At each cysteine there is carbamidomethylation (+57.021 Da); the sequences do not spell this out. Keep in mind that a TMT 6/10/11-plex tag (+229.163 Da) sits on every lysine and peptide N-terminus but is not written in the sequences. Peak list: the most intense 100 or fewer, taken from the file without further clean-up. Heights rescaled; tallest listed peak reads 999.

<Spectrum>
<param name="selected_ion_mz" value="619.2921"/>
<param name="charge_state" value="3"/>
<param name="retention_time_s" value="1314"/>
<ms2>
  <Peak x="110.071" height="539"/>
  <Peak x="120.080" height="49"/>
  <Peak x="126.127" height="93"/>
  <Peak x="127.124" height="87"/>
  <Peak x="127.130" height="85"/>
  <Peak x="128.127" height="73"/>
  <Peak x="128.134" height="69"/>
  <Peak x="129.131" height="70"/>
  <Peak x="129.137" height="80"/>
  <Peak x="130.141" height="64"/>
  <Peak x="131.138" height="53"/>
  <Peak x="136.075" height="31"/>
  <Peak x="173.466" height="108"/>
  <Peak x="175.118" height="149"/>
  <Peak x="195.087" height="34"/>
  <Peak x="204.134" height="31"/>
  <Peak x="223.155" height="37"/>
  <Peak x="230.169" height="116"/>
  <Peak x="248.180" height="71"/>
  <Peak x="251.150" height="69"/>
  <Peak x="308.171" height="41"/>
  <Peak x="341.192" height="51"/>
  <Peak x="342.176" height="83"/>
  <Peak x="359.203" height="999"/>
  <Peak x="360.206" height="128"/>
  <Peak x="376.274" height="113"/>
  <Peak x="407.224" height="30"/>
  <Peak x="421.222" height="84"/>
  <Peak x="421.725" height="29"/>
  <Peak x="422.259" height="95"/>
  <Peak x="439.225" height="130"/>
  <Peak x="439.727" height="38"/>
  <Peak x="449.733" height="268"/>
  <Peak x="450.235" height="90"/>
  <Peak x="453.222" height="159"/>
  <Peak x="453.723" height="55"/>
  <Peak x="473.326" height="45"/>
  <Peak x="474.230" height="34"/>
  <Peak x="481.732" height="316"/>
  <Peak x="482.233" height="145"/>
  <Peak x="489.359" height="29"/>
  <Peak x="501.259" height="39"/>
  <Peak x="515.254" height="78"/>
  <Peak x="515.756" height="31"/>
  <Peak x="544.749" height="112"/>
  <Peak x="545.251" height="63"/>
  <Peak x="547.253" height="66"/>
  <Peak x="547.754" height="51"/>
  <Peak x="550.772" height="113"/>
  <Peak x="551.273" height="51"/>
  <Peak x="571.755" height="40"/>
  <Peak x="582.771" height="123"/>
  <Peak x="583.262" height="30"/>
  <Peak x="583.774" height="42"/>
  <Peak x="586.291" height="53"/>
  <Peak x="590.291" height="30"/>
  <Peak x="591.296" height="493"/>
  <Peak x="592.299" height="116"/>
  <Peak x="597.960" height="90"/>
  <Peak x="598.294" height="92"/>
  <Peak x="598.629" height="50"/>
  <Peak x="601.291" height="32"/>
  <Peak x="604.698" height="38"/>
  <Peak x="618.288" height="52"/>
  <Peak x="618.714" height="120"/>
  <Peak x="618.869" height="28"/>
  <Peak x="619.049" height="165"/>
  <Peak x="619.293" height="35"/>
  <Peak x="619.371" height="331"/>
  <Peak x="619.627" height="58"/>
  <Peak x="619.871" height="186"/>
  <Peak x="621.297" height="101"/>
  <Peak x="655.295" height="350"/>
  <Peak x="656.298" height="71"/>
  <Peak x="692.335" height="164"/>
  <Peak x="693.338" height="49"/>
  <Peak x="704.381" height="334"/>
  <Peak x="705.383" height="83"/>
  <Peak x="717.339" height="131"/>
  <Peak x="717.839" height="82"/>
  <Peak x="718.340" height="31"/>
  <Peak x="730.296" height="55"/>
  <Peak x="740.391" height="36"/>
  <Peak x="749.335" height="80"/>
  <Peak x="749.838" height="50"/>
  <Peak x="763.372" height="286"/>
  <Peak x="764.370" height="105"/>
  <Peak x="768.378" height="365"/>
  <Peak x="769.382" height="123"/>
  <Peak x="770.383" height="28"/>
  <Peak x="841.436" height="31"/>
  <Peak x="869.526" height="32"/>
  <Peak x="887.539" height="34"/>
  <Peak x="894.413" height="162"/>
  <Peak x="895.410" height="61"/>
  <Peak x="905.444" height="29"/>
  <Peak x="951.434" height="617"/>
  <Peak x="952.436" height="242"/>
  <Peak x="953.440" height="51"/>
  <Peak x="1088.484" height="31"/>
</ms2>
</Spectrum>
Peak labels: 175.118 (y1), 359.203 (y3), 474.230 (y4), 621.297 (y5), 692.335 (y6), 763.372 (y7), 894.413 (y8), 951.434 (y9), 1088.484 (y10), 544.749 (y10^2), 601.291 (y11^2), 655.295 (b3), 768.378 (b4), 905.444 (b5), 453.222 (b5^2), 481.732 (b6^2), 547.253 (b7^2), 582.771 (b8^2), 749.335 (b11^2), 341.192 (y3-18), 342.176 (y3-17), 591.296 (b3-64), 704.381 (b4-64), 841.436 (b5-64), 597.960 (prec-64^3), 619.293 (prec^3), 195.087 (internal HG), 223.155 (internal LH-28), 251.150 (internal LH), 308.171 (internal LHG), 110.071 (Imm-H), 120.080 (Imm-F), 136.075 (Imm-Y), 230.169 (cleaved tag), 126.127 (reporter), 127.124 (reporter), 127.130 (reporter), 128.127 (reporter), 128.134 (reporter), 129.131 (reporter), 129.137 (reporter), 130.141 (reporter), 131.138 (reporter), 360.206 (y3+i), 453.723 (b5^2+i), 482.233 (b6^2+i), 545.251 (y10^2+i), 547.754 (b7^2+i), 592.299 (b3-64+i), 598.294 (prec-64^3+i), 598.629 (prec-64^3+2i), 619.627 (prec^3+i), 656.298 (b3+i), 693.338 (y6+i), 705.383 (b4-64+i), 749.838 (b11^2+i), 764.370 (y7+i), 769.382 (b4+i), 770.383 (b4+2i), 895.410 (y8+i), 952.436 (y9+i), 953.440 (y9+2i)
First choice: M(+15.99)YDLHGMAAFDPSR, 99%
Chemical formula: C78[13C]4H123N20[15N]O24S2
Calculated mass: 1854.8596 Da
Precursor error: -2.8 ppm
Protein match: Uncharacterized protein (CTHT_0026990, G0S6V3)
Protein positions: 70-83
Neutral mass: 1854.854 Da
Order not shown by the fragments: M1-D3, P12-S13

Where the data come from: Source organism: Thermochaetoides thermophila. Sample conditions: strain: CGMCC 3.17990; material: mycelium; medium: CCM medium; time: 3 days growth; temperature: 30, 50 and 55 °C mixed in one TMT set; fraction: 3. Proteins were digested with trypsin. Mass spectrometer Q Exactive Plus, fragmentation HCD.